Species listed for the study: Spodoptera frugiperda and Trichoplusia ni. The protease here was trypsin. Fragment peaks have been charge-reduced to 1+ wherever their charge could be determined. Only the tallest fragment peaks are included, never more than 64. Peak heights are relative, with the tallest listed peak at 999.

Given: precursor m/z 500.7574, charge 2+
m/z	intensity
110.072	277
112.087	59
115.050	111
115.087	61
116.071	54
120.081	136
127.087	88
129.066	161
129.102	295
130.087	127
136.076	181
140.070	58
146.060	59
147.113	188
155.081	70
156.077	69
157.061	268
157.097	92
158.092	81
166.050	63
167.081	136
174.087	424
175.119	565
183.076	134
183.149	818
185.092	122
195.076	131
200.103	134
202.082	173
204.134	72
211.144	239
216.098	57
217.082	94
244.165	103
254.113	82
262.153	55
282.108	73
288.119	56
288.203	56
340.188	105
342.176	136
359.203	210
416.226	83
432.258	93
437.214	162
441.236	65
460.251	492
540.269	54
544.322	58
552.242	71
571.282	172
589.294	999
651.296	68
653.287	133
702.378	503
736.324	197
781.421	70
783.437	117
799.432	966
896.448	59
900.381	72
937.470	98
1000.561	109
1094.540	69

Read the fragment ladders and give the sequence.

For the precursor at m/z 500.7574 in charge state 2+, the neutral mass is 999.500 Da.

From the C-terminus, the y series, with water plus one proton (19.018) as its origin:
y1 175.119: +156.101 = R
y2 262.153: +87.034 = S
y3 359.203: +97.050 = P
y4 460.251: +101.048 = T
y5 589.294: +129.043 = E
y6 702.378: +113.084 = L/I
y7 799.432: +97.054 = P
The gap from the last y ion to the whole peptide (MH+) is 201.08, which corresponds to a mass that would fit N + S

From these steps alone: [gap 201.08]PLETPSR. Mass does not tell L from I, so L stands for either.

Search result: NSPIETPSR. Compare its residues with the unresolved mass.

Gap 201.08 -> NS (201.075)
Calculated mass 999.499 Da; observed 999.500 Da.

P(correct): 99%
Ions assigned: imm R-NH3 112.087, int. SP-CO 157.097, y1-NH3 158.092, int. SP-H2O 167.081, a2 174.087, y1 175.119, int. PI-CO 183.149, int. SP 185.092, b2 202.082, int. PI 211.144, y2 262.153, b3-NH3 282.108, int. PIE 340.188, y3-NH3 342.176, y3 359.203, int. PIET 441.236, y4 460.251, y5-H2O 571.282, y5 589.294, y6 702.378, y7-H2O 781.421, y7 799.432